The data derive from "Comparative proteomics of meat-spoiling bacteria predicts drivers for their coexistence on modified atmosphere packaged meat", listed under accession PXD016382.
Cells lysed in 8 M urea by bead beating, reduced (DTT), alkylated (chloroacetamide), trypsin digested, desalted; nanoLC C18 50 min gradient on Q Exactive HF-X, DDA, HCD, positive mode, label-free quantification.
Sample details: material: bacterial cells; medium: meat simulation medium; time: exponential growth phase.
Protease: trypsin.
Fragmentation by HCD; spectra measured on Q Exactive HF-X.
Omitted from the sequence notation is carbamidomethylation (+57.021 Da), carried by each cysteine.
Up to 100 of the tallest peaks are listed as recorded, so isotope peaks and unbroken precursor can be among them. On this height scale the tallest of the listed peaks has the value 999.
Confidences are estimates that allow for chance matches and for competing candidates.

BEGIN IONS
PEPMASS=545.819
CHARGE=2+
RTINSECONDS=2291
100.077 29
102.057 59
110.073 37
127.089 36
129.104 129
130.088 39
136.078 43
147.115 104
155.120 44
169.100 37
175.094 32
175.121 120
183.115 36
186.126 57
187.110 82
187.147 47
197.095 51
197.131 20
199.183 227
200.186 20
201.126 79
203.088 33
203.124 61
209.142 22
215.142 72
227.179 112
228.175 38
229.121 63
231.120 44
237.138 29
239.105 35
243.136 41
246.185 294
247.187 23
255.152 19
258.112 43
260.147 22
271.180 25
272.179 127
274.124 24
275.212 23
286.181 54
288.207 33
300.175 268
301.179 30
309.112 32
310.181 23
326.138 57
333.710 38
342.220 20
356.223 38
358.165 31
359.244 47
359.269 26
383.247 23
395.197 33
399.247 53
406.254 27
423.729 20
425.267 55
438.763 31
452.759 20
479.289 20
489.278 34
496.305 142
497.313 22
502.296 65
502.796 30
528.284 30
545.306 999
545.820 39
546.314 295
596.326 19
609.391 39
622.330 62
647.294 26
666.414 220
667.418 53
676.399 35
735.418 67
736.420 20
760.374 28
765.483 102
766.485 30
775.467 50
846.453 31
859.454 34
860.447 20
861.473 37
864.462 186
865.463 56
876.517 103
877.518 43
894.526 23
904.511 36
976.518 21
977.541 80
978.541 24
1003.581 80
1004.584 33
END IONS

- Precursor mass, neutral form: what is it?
  Using (m/z − 1.00728) × 2, the mass is 1089.623 Da.

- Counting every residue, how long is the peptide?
  9 residues in total.

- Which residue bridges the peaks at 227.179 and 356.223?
  Measured gap 129.044 versus residue mass 129.043: a match to glutamate (E).

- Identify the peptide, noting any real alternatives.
  ILEISEMKK [0.99]

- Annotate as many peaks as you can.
  E immonium 102.057; y1-18 129.104; y1-17 130.088; y1 147.115; a2 199.183; a2+i 200.186; b2 227.179; y2 275.212; b3 356.223; y3 406.254; y7-18^2 423.729; y8^2 489.278; precursor^2 545.820; y5 622.330; y6 735.418; y6+i 736.420; y7-18 846.453; y7 864.462; y7+i 865.463; y8 977.541; y8+i 978.541

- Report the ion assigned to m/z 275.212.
  m/z 275.212 corresponds to y2, i.e. the last 2 residues (KK), charge 1+.